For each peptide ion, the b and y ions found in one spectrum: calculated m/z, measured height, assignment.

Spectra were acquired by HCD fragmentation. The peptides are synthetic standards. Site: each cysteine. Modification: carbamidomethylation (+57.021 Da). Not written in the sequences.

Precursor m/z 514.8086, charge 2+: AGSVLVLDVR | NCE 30
129.066 4 b2
175.119 5 y1
216.098 18 b3
274.187 55 y2
315.166 12 b4
357.729 3 y6++
389.214 14 y3
428.250 10 b5
502.298 41 y4
527.319 2 b6
601.367 81 y5
714.451 100 y6
813.519 11 y7
900.551 4 y8
957.573 4 y9

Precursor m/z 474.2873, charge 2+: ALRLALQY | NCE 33
182.081 54 y1
185.128 6 b2
263.179 5 b5++
310.140 4 y2
319.721 4 b6++
341.230 12 b3
454.314 10 b4
525.351 80 b5
638.435 100 b6
763.446 4 y6
766.493 51 b7

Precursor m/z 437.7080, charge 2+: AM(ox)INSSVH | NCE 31
156.077 100 y1
219.080 41 b2
255.145 19 y2
332.164 3 b3
342.177 9 y3
402.189 5 y7++
429.209 18 y4
543.252 33 y5
656.336 42 y6

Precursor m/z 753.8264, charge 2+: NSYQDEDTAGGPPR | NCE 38
175.119 14 y1
202.082 41 b2
272.172 9 y2
365.146 38 b3
369.224 34 y3
426.246 26 y4
483.267 64 y5
493.204 1 b4
554.305 39 y6
655.352 89 y7
770.379 51 y8
899.422 54 y9
1014.449 100 y10
1142.507 41 y11
1305.571 14 y12

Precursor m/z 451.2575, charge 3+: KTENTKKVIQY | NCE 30
182.081 100 y1
230.150 6 b2
310.140 8 y2
359.193 7 b3
415.740 5 b7++
465.274 15 b8++
497.290 5 y8++
521.816 39 b9++
574.283 7 b5
585.846 27 b10++
612.335 20 y10++
702.378 16 b6
830.473 4 b7

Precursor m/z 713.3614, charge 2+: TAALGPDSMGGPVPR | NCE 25
173.092 14 b2
175.119 2 y1
244.129 54 b3
272.172 16 y2
357.213 16 b4
414.235 12 b5
468.293 2 y4
506.748 19 y10++
525.314 5 y5
535.258 24 y11++
582.336 13 y6
591.800 34 y12++
627.319 20 y13++
662.838 2 y14++
713.376 59 y7
800.408 7 y8
844.387 2 b9
915.435 4 y9
1012.488 60 y10
1069.510 100 y11
1154.551 4 b13
1182.594 12 y12
1253.631 7 y13

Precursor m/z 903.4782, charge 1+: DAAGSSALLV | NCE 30
187.071 15 b2
231.170 26 y2
258.108 25 b3
315.130 26 b4
402.162 29 b5
489.194 33 b6
560.231 100 b7
673.315 84 b8

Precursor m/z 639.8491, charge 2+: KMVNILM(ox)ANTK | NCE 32
147.113 45 y1
248.160 37 y2
260.143 34 b2
359.211 45 b3
362.203 26 y3
423.732 5 b7++
433.241 45 y4
473.254 8 b4
516.272 100 b9++
566.796 8 b10++
580.276 42 y5
586.338 37 b5
693.360 79 y6
699.422 18 b6
806.444 32 y7
846.458 8 b7
917.495 11 b8
920.487 74 y8
1019.555 87 y9
1031.538 21 b9
1132.585 11 b10
1150.596 45 y10

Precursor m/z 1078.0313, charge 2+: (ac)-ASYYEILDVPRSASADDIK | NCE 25
147.113 25 y1
260.197 100 y2
364.150 30 b3
375.224 24 y3
490.251 9 y4
527.214 28 b4
579.809 28 y11++
648.320 9 y6
656.256 67 b5
693.865 8 y13++
750.407 15 y14++
769.340 60 b6
882.424 25 b7
896.460 15 y16++
1021.507 12 y18++
1059.543 55 y10
1158.611 56 y11
1273.638 28 y12
1386.722 22 y13
1780.839 11 b16
1895.866 13 b17

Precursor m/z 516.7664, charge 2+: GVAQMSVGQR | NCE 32
157.097 33 b2
175.119 60 y1
228.134 16 b3
303.178 5 y2
339.174 4 y6++
356.193 6 b4
360.199 34 y3
403.203 5 y7++
438.721 3 y8++
459.267 20 y4
487.233 3 b5
488.256 3 y9++
546.299 73 y5
677.340 100 y6
805.398 32 y7
876.436 38 y8